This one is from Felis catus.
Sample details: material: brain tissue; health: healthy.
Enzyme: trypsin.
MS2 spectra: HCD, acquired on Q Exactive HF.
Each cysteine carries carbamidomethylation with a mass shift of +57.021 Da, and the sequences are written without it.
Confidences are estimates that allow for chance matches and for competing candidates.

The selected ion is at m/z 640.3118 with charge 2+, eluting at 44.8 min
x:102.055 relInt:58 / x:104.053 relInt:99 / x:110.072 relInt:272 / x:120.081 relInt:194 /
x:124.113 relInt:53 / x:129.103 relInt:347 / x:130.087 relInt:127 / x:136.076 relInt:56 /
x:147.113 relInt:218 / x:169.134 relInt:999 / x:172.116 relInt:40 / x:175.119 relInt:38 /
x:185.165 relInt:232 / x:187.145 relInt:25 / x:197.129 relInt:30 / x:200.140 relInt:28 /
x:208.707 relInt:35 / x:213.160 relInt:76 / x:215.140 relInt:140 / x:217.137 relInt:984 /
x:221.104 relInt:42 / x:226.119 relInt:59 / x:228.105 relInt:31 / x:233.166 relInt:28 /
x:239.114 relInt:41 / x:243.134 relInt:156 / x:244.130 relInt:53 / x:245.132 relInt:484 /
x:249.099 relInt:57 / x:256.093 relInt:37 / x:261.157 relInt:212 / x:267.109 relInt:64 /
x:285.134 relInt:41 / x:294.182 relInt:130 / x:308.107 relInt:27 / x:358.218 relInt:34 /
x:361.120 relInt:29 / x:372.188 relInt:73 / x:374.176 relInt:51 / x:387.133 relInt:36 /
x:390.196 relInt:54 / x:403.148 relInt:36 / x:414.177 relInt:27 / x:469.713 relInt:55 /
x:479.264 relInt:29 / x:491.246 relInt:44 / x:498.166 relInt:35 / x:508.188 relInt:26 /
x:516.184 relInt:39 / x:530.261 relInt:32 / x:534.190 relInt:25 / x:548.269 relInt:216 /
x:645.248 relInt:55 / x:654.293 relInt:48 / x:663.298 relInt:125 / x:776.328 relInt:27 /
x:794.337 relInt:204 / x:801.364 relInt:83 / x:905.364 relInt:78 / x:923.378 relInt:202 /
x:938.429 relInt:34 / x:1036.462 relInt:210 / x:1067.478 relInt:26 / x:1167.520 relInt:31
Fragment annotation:
mz,ion
147.113,y1 +K
294.182,y2 +F
654.293,y5 +CAE
801.364,y6 +F
938.429,y7 +H
469.713,y7++
1067.478,y8 +E
213.160,b2 +LV
479.264,b4 +EH
129.103,y1-H2O
130.087,y1-NH3
185.165,a2
361.120,internal CAE
414.177,internal EHF
508.188,internal FCAE
102.055,E immonium
110.072,H immonium
120.081,F immonium
Possible identities:
#1 LVEHFCAEFK (prob. 99%)
PTMs: only the fixed ones
Elemental formula: C59H86N14O16S
Theoretical neutral mass: 1278.6067 Da
Precursor error: +1.8 ppm
Bonds covered: 6 of 9
From protein: Heat shock protein 105 kDa (HSPA4L, A0ABI7YCK3)
Measured neutral mass: 1278.609 Da
Stretches of unproven order: L1-V2, C6-E8
Likely co-fragmented peptide: LMIEMDGTENK (2+), giving b2 245.132, y2 261.157, b3 358.218, y3 390.196, y4 491.246, y5 548.269, y6 663.298, y7 794.337, y8 923.378, y9 1036.462